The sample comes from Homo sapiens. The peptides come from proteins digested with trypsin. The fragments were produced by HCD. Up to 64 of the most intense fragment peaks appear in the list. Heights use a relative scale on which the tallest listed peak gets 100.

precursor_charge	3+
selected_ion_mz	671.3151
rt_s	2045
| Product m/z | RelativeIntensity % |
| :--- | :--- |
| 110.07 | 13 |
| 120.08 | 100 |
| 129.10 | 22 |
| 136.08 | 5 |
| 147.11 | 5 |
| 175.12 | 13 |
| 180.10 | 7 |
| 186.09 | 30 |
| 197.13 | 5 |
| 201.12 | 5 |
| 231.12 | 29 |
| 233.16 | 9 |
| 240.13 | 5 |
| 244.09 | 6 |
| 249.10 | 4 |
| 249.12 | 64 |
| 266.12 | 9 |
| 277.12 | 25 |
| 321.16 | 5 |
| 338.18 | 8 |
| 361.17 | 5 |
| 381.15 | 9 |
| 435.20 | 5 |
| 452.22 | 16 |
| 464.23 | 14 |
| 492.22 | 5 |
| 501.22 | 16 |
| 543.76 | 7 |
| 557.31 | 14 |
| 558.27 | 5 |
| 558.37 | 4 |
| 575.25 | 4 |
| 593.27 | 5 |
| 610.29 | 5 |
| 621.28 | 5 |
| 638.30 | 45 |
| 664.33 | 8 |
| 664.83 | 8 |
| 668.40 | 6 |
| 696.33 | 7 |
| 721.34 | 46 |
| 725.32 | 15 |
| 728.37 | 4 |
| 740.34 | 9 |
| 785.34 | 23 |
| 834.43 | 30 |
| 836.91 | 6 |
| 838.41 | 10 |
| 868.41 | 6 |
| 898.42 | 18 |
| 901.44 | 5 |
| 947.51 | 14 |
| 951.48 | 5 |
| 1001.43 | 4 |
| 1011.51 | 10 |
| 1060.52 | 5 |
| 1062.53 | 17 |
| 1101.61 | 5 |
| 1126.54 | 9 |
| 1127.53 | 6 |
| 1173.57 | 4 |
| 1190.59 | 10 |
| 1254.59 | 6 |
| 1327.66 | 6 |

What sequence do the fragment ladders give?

At charge 3+, a precursor m/z of 671.3151 gives a neutral mass of 2010.923 Da.

The y ladder begins at 19.018 (water plus a proton) and is read from the C-terminus:
y1 175.12: +156.10 = R
y2 338.18: +163.06 = Y
y3 452.22: +114.04 = N
y4 638.30: +186.08 = W
y5 785.34: +147.04 = M(+15.99)
y6 898.42: +113.08 = L/I
y7 1011.51: +113.09 = L/I
y8 1126.54: +115.03 = D
y9 1254.59: +128.05 = Q
Subtract the last y ion from the whole peptide (MH+): 757.34 = residues left unassigned

b fragments, read from the N-terminus, starting with one proton (1.007):
b2 277.12: +276.11 = tentatively E + F, order unknown
b(n) 621.28: +344.16 = residues left unassigned
b(n) 1001.43: +380.15 = residues left unassigned

Joining the ladders at b 621.28 and y 1254.59: 137.07 = H

Putting the steps together: [276.11][344.16]HQDLLM[+15.9949]WNYR. This is not a full sequence. Any L could be I.

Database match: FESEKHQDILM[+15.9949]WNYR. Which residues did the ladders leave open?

276.11: FE, 276.111 by calculation
344.16: SEK, 344.170 by calculation
Whole peptide: calculated 2010.926 Da, measured 2010.923.

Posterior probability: 0.99
Fragment annotation: imm H 110.07, imm F 120.08, imm Y 136.08, y(1) 175.12, internal-QD 244.09, a(2) 249.12, internal-HQ 266.12, b(2) 277.12, y(2)-NH3 321.16, y(2) 338.18, internal-HQD 381.15, y(3)-NH3 435.20, y(3) 452.22, b(8)-H2O++ 492.22, b(8)++ 501.22, b(5) 621.28, y(4) 638.30, y(10)-CH4SO++ 664.33, y(10)-CH4SO++ isotope 664.83, y(10)++ 696.33, y(5)-CH4SO 721.34, b(6)-H2O 740.34, y(5) 785.34, y(6)-CH4SO 834.43, y(13)++ 868.41, y(6) 898.42, y(7)-CH4SO 947.51, b(8) 1001.43, y(7) 1011.51, y(8)-CH4SO 1062.53, y(8) 1126.54, y(9)-CH4SO 1190.59, y(9) 1254.59